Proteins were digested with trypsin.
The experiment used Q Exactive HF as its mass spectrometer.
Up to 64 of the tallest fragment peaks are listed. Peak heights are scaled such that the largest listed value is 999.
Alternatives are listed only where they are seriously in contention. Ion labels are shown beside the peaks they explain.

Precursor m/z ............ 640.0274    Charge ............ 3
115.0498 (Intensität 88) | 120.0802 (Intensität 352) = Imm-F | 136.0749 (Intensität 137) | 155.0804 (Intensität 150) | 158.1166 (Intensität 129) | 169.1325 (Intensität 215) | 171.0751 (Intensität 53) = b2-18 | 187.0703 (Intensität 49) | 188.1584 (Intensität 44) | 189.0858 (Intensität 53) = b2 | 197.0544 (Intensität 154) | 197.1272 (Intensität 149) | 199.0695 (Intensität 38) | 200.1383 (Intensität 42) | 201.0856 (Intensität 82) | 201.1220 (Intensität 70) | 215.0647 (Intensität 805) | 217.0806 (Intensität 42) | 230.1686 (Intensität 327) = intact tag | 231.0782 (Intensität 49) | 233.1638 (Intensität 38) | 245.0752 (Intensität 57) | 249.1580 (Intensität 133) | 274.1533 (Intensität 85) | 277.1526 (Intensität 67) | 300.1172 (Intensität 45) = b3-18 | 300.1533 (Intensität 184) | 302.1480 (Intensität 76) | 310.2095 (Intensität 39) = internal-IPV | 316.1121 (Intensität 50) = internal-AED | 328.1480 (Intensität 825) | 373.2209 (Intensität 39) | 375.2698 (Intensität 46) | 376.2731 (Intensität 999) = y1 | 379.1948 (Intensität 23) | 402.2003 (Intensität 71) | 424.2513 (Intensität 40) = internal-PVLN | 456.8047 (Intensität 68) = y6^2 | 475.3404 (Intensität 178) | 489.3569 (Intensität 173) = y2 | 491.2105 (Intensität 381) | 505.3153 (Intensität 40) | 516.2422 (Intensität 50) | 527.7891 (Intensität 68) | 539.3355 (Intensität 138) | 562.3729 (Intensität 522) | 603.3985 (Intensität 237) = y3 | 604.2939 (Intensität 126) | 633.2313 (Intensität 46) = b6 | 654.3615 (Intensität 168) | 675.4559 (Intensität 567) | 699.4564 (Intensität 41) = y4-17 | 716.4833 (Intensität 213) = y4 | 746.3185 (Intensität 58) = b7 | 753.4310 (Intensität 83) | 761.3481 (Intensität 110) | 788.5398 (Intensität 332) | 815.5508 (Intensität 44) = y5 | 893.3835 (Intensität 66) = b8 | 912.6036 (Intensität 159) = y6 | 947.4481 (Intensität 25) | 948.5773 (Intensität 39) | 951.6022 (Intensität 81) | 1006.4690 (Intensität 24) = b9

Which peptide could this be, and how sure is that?
TSEAEDIFIPVLNIK(+229.16) (99%)

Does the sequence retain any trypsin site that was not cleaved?
None were missed.

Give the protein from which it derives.
Exopolyphosphatase PRUNE1 (Prune1, Q8BIW1, Mus musculus), residues 45 to 59 (shared; other genes: 2).

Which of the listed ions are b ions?
b2, b6, b7, b8 and b9.

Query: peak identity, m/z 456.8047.
Ion y6^2 is the peak at m/z 456.8047: the last 6 residues (PVLNIK), charge 2+.